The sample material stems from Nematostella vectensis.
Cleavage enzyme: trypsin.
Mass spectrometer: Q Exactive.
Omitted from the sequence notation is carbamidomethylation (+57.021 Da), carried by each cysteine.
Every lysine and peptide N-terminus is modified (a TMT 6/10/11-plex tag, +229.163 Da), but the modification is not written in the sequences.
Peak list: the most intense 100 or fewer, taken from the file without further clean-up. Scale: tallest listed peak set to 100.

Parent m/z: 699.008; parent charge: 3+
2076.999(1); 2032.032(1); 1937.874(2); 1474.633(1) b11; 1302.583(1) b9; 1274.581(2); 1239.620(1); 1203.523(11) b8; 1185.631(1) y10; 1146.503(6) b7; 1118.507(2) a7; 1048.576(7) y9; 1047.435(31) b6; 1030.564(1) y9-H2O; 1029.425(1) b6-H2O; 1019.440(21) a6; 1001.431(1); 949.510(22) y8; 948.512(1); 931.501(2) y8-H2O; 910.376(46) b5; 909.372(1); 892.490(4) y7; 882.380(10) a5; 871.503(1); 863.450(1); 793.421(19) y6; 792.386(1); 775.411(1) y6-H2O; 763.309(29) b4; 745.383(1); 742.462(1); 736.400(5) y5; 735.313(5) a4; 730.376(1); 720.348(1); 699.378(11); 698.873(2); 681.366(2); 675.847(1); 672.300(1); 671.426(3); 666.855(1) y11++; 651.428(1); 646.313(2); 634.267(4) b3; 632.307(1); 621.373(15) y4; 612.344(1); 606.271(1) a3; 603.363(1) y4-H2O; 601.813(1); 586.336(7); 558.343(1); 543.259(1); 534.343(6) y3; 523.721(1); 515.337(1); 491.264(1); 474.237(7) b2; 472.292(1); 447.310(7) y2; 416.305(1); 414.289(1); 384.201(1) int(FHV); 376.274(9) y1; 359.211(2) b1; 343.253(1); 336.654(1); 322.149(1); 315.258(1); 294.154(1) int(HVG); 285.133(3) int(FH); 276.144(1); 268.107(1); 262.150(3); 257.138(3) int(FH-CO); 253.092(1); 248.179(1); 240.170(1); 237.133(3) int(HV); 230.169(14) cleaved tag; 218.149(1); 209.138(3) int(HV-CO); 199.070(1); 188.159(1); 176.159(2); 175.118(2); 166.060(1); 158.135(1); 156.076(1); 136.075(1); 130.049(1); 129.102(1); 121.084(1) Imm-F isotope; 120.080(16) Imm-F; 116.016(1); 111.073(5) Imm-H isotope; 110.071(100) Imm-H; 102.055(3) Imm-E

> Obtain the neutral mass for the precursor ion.
The neutral mass is 2094.002 Da, from (m/z − 1.00728) × 3.

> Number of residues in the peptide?
Number of residues: 15.

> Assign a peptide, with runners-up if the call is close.
EDCEFHVGVGDSSAK
P(correct): 99%

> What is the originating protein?
Thioredoxin domain-containing protein (NEMVEDRAFT_v1g237233, A7SG87), residues 180 to 194.